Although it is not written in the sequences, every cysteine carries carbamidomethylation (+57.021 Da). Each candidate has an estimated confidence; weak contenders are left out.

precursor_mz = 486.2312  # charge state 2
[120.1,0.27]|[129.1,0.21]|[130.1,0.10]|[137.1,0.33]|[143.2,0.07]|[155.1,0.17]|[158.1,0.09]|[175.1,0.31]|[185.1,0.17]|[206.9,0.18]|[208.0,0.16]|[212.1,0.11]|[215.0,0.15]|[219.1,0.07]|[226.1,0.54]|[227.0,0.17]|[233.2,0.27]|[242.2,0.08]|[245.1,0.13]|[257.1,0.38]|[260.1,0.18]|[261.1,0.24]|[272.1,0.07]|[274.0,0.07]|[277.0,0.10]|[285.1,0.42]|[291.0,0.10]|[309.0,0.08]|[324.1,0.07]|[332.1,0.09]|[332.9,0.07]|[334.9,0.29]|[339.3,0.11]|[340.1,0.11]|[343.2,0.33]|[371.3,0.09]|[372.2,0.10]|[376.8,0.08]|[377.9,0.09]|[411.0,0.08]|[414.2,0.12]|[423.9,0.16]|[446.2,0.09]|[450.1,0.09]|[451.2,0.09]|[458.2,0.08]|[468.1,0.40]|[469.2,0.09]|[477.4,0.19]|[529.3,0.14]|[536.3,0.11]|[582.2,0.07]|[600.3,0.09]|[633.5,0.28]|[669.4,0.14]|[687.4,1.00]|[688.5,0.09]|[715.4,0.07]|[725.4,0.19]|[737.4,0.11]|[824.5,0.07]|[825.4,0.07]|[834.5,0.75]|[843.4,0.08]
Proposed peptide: HFSAADASR[Label:13C(6)15N(4)], probability 0.99
Modified residues: a heavy SILAC label on R9 | Chemical formula: C34[13C]6H60N10[15N]4O14 | Intensity explained: 37% | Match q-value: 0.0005 | Order not shown by the fragments: none
Marked peaks: {"687.4": "y7", "834.5": "y8", "285.1": "b2", "257.1": "a2", "343.2": "y3", "120.1": "imm. F", "477.4": "p-H2O(2+)", "185.1": "y1", "529.3": "y5", "372.2": "b3", "600.3": "y6", "688.5": "y7 13C", "458.2": "y4", "272.1": "y2", "582.2": "y6-H2O"}

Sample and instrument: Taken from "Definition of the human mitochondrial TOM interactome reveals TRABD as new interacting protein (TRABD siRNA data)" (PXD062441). In terms of species, the sample is from Homo sapiens. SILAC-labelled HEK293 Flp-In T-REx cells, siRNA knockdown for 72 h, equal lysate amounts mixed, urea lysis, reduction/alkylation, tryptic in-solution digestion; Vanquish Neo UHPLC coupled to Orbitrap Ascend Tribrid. Sample details: strain: HEK293 Flp-In T-REx; material: whole cell lysate; medium: SILAC DMEM high glucose with 10% dialyzed FBS; time: 72 h after siRNA transfection; silac mix: TRABD siRNA versus non-targeting siRNA. Enzymatic digestion was performed using trypsin. Spectra from Orbitrap Ascend, fragmentation method HCD. The fragment scans are low resolution (about ±0.5 m/z).